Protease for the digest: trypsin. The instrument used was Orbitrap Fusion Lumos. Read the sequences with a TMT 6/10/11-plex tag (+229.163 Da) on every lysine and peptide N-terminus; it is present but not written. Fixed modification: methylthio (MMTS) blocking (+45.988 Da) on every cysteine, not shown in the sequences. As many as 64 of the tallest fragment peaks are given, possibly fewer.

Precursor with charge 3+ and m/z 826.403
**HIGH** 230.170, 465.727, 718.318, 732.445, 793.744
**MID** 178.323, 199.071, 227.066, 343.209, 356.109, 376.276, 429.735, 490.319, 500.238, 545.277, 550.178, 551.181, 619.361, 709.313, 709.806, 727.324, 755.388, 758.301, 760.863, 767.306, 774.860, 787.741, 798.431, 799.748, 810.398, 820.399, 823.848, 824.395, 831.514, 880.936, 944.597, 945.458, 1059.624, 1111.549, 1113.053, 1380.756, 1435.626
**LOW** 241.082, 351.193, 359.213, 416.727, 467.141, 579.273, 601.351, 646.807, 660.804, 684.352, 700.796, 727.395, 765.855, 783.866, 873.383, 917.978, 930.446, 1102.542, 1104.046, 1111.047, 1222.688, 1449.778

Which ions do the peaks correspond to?
376.276 [y1 +K], 490.319 [y2 +N], 619.361 [y3 +E], 732.445 [y4 +L], 831.514 [y5 +V], 944.597 [y6 +L], 1059.624 [y7 +D], 1222.688 [y8 +Y], 1380.756 [y10 +GT], 359.213 [b1 +E], 545.277 [b3 +AD], 351.193 [b4²⁺ +R], 930.446 [b6 +ND], 465.727 [b6²⁺], 767.306 [b11²⁺], 823.848 [b12²⁺ +L], 873.383 [b13²⁺ +V], 601.351 [y3-H2O], 1449.778 [y11-H3PO4], 917.978 [y14-H3PO4²⁺], 684.352 [b4-NH3], 500.238 [b7-H3PO4²⁺], 579.273 [b9-H3PO4²⁺], 660.804 [b10-H3PO4²⁺], 1435.626 [b11-H3PO4], 718.318 [b11-H3PO4²⁺], 758.301 [b11-H2O²⁺], 774.860 [b12-H3PO4²⁺], 824.395 [b13-H3PO4²⁺], 880.936 [b14-H3PO4²⁺], 945.458 [b15-H3PO4²⁺], 793.744 [precursor-H3PO4³⁺], 820.399 [precursor-H2O³⁺], 230.170 [intact tag]

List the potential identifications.
EADRNDS(+79.97)GTYDLVLENK (prob. 98%)

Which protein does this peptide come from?
Titin (Ttn, A2ASS6), residues 31985 to 32001.

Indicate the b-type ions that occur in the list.
b1, b3, b4, b6, b11, b12 and b13.

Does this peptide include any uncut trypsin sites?
1, namely after R4.